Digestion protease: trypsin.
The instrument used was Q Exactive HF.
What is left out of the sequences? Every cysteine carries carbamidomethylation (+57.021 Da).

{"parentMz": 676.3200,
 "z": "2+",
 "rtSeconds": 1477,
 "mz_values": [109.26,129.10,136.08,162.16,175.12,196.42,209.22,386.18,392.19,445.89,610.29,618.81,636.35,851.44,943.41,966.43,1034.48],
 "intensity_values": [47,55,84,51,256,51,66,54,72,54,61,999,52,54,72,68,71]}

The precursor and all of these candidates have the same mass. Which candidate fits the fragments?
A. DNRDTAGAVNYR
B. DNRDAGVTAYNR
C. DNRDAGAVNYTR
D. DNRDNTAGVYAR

Which one? D, DNRDNTAGVYAR. Matched b and y ions: 4 for A, 4 for B, 4 for C and 6 for D.

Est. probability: 0.99
Peak labels: 618.81 -> y11++; 175.12 -> y1+; 136.08 -> imm Y; 943.41 -> b9+; 392.19 -> y3-NH3+; 610.29 -> y11-NH3++; 851.44 -> y8+; 386.18 -> b3+; 636.35 -> y6+